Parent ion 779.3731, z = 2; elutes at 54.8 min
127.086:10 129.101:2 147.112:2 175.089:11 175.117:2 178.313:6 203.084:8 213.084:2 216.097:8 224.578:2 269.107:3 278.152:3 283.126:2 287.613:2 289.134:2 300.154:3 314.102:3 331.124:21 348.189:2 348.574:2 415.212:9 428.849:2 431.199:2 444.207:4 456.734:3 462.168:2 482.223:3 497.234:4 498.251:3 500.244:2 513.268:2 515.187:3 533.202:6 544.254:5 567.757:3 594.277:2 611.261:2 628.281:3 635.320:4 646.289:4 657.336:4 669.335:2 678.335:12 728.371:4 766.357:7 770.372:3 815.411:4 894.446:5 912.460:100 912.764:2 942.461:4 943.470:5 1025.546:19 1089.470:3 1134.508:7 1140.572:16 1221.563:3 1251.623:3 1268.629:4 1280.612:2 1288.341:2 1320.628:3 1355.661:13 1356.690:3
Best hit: AMSQDLPSALEHMK
Conf.: 0.99
Alternatives: none
Formula: C65H108N18O22S2 | Calculated mass: 1556.7327 Da | Mass error: -0.7 ppm | Bonds covered: 12 of 13 | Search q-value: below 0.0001 | Precursor neutral mass: 1556.732 Da | Cleavage: one end was not made by the enzyme
Fragment annotation:
* 129.101 = y1-H2O
* 147.112 = y1
* 175.089 = a2
* 203.084 = b2
* 216.097 = internal-SQ
* 269.107 = internal-HM
* 278.152 = y2
* 331.124 = internal-SQD
* 415.212 = y3
* 444.207 = internal-SQDL
* 456.734 = y8++
* 462.168 = internal-MSQD
* 515.187 = b5-H2O
* 533.202 = b5
* 544.254 = y4
* 628.281 = b6-H2O
* 646.289 = b6
* 657.336 = y5
* 669.335 = y12-H2O++
* 678.335 = y12++
* 728.371 = y6
* 770.372 = parent-H2O++
* 815.411 = y7
* 894.446 = y8-H2O
* 912.460 = y8
* 1025.546 = y9
* 1140.572 = y10
* 1268.629 = y11
* 1355.661 = y12

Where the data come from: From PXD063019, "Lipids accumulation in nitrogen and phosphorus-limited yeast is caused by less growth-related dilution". Species listed for the study: Yarrowia lipolytica and Rhodotorula toruloides. The peptides result from digestion with trypsin. Ions fragmented via HCD.